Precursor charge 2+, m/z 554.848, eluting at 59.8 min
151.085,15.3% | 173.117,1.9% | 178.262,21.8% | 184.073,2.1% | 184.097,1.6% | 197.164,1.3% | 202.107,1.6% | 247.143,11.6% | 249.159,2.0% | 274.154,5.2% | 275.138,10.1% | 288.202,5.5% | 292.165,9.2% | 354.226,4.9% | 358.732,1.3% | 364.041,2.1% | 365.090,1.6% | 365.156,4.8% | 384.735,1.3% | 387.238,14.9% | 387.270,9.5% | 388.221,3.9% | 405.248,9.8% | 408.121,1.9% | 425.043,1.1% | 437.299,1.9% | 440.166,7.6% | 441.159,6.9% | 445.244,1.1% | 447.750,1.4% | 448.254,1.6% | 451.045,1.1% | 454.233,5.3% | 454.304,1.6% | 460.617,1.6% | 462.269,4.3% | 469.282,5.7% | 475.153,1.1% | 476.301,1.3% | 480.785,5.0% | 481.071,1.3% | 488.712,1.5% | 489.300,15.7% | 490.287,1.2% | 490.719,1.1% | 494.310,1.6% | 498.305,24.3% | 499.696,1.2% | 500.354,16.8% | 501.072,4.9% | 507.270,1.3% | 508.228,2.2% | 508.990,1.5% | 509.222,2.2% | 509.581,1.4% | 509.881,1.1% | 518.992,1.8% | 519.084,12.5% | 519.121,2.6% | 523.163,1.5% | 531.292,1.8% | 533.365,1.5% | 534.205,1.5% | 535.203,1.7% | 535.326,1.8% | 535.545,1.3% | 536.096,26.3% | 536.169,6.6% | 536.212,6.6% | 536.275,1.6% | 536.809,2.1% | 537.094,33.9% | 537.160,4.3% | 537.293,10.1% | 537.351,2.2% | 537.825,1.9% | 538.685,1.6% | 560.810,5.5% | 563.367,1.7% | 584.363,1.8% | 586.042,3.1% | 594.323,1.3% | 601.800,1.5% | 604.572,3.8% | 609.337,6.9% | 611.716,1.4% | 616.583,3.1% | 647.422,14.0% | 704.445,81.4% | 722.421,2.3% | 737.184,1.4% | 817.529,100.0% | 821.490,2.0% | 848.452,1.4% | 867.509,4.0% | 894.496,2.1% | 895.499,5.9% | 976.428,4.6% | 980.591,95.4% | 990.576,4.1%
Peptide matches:
1. KYIGFLVRL, 0.99
Theoretical neutral mass: 1107.6805 Da
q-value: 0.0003
Protein's organism: Homo sapiens
Order not shown by the fragments: none
Peak identities: y2 (288.202), y3 (387.270), y4 (500.354), y5 (647.422), y6 (704.445), y7 (817.529), y8 (980.591), b2 (292.165), b3 (405.248), b4 (462.269), b5 (609.337), b6 (722.421), b7 (821.490), b8²⁺ (489.300), b2-H2O (274.154), b2-NH3 (275.138), b3-H2O (387.238), b3-NH3 (388.221), b4-NH3 (445.244), b8-NH3²⁺ (480.785)

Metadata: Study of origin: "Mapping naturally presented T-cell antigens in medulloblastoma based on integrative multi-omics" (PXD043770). organism=Homo sapiens. Experimental condition: material: brain tumor tissue; clinical group: medulloblastoma; extract: HLA class I immunoprecipitation (W6/32). The spectra come from peptides that were not subjected to protease digestion. Fragmentation by CID; spectra measured on Orbitrap Fusion Lumos.